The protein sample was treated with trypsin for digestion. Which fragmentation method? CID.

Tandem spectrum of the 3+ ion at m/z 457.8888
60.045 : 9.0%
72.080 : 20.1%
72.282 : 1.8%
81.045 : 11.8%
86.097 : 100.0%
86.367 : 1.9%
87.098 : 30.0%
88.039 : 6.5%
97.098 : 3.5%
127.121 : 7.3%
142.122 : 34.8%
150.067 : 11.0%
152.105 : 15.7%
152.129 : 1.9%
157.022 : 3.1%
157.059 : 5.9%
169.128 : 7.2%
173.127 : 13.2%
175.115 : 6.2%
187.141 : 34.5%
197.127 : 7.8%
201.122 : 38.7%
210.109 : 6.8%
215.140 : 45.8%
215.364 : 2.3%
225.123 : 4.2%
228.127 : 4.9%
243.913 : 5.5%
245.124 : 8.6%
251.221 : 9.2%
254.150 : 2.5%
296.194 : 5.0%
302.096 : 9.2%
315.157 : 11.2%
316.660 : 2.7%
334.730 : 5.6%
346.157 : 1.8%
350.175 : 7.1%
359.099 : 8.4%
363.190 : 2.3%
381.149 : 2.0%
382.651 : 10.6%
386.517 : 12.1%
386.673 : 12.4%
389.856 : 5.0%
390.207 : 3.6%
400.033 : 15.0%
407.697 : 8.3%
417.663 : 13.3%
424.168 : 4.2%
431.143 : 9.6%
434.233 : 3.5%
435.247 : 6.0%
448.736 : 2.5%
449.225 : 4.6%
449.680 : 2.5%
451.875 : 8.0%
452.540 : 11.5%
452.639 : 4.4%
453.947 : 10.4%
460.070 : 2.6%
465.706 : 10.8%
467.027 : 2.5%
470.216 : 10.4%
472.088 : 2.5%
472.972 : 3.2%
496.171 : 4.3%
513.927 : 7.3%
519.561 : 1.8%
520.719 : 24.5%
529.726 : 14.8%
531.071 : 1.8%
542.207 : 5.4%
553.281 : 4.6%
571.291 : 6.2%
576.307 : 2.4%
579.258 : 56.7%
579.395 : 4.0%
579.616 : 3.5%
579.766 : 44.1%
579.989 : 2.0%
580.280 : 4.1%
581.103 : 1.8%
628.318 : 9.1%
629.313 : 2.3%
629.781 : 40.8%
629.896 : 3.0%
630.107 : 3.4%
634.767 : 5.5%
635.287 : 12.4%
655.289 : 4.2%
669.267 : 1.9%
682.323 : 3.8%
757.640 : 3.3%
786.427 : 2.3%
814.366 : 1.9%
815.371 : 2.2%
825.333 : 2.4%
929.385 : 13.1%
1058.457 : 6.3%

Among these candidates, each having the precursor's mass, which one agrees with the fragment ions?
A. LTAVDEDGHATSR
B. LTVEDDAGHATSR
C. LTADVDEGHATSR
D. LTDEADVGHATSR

The answer is B, LTVEDDAGHATSR.

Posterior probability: 0.99
Matched peaks: 175.12 y(1) +R, 363.19 y(3) +TS, 434.23 y(4) +A, 571.29 y(5) +H, 628.32 y(6) +G, 350.18 y(7)^2 +A, 814.37 y(8) +D, 407.70 y(8)^2, 929.39 y(9) +D, 1058.46 y(10) +E, 529.73 y(10)^2, 579.26 y(11)^2 +V, 629.78 y(12)^2 +T, 215.14 b(2) +LT, 245.12 y(2)-NH3, 553.28 y(5)-H2O, 682.32 y(7)-NH3, 520.72 y(10)-H2O^2, 197.13 b(2)-H2O, 296.19 b(3)-H2O, 655.29 b(6)-H2O, 187.14 a(2), 451.88 precursor-H2O^3, 173.13 TV-CO internal, 201.12 TV internal, 302.10 DDA internal, 381.15 DAGH internal, 60.05 imm S, 72.08 imm V, 86.10 imm L/I, 88.04 imm D